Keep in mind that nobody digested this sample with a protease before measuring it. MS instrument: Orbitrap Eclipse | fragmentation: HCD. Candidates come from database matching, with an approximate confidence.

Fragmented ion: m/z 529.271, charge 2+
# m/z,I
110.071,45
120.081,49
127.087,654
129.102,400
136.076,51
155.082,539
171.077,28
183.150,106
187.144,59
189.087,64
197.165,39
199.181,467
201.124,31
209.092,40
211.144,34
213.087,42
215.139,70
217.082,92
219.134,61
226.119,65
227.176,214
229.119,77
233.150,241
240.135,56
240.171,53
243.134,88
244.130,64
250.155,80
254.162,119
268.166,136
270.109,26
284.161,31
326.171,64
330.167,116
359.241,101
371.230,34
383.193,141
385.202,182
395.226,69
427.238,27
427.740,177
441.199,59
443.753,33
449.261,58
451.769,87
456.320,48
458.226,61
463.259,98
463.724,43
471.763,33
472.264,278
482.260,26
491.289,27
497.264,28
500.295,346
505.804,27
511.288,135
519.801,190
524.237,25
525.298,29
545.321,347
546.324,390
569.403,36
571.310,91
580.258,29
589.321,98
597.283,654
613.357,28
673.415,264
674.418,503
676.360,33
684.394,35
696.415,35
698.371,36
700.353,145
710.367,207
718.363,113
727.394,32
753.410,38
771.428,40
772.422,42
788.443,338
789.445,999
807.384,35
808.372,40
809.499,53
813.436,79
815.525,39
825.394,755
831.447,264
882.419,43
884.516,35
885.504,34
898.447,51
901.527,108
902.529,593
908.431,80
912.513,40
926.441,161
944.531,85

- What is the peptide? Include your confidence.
  RPMPDIDTL (99%)

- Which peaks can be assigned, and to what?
  b7	825.394
b5	597.283
y2	233.150
b6	710.367
b3	385.202
b8	926.441
b2	254.162
y3-H2O	330.167
b8-H2O	908.431
y2-H2O	215.139
internal PDI	326.171
internal PDID	441.199
a8	898.447
b8^2	463.724
b7-NH3	808.372
b7-H2O	807.384
b5-NH3	580.258
b4	482.260

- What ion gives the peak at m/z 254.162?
  The peak at m/z 254.162 is the ion b2, which here means the first 2 residues (RP), charge 1+.

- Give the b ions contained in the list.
  b2, b3, b4, b5, b6, b7 and b8.

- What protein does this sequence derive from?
  Intraflagellar transport protein 46 homolog (IFT46, Q9NQC8), residues 202 to 210.

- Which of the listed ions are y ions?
  y2.